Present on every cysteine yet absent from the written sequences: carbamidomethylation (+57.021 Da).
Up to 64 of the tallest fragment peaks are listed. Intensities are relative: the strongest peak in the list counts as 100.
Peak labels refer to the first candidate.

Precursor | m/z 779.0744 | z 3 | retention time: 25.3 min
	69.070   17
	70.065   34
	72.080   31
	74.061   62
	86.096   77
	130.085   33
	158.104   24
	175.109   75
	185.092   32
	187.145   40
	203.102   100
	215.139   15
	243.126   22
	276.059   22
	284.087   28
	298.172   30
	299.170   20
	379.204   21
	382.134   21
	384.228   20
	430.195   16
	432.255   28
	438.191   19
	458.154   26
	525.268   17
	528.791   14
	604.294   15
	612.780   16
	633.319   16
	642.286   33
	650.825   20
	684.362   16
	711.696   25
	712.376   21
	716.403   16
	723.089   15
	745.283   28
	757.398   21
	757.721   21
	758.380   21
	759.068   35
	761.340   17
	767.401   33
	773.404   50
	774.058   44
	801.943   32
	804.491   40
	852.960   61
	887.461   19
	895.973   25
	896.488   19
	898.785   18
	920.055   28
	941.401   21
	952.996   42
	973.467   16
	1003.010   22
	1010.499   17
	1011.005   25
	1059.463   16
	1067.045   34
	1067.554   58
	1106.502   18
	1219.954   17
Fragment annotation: y1²⁺ +K = 74.06 | y3 +TM = 379.20 | y6 +HQL = 757.40 | y14²⁺ = 801.94 | y16²⁺ +ST = 895.97 | y17²⁺ +N = 953.00 | y18²⁺ +D = 1010.50 | y19²⁺ +L = 1067.05 | b2 +TT = 203.10 | y1-NH3 = 130.09 | y16-NH3²⁺ = 887.46 | b2-H2O = 185.09 | b3-H2O = 298.17 | a2 = 175.11 | prec-NH3³⁺ = 773.40 | internal LDNS = 430.20 | immonium V = 72.08 | immonium L/I = 86.10 | y18²⁺ M+1 = 1011.01 | y19²⁺ M+1 = 1067.55
Top candidate: TTLDNSTTVQYAGLLHQLTMK
Certainty: fairly high
Elemental formula: C101H167N27O34S; Monoisotopic mass: 2334.1889 Da; Bond coverage: 8 of 20; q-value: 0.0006; Neutral mass: 2334.201 Da

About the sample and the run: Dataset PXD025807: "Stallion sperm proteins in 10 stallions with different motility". The sample was obtained from Equus caballus. Enzyme used for proteolysis: trypsin. The experiment used CID for fragmentation.